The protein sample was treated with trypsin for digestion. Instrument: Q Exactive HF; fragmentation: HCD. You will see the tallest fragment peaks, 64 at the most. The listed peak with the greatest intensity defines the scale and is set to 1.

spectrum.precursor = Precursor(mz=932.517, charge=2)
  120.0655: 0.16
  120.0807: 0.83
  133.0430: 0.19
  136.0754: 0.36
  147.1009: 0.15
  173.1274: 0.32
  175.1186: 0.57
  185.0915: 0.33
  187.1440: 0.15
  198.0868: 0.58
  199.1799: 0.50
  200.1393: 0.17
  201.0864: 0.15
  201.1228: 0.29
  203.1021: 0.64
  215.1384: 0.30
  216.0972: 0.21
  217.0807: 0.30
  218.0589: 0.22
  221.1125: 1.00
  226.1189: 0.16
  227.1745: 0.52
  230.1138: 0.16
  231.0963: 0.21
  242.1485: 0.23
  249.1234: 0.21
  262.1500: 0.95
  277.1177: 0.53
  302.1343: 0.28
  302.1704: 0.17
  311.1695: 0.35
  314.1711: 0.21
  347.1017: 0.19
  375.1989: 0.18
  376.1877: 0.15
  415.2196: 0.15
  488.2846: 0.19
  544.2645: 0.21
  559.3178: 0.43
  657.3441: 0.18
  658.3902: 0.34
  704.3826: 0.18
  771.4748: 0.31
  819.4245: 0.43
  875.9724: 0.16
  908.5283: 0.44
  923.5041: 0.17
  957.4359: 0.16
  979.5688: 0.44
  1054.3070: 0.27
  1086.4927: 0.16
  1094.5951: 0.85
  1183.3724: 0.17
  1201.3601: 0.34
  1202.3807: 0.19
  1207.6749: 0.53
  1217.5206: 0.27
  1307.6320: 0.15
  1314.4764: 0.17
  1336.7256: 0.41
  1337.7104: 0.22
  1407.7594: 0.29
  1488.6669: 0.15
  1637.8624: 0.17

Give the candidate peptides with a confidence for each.
ILTEAEIDAHLVALAER 0.99

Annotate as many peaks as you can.
175.1186 (y1), 199.1799 (a2), 227.1745 (b2), 302.1343 (internal-TEA), 314.1711 (internal-AEI), 375.1989 (y3), 415.2196 (internal-LTEA), 488.2846 (y4), 559.3178 (y5), 657.3441 (b6), 658.3902 (y6), 704.3826 (y13^2), 771.4748 (y7), 819.4245 (y15^2), 875.9724 (y16^2), 908.5283 (y8), 923.5041 (prec-H2O^2), 979.5688 (y9), 1094.5951 (y10), 1207.6749 (y11), 1336.7256 (y12), 1407.7594 (y13), 1637.8624 (y15)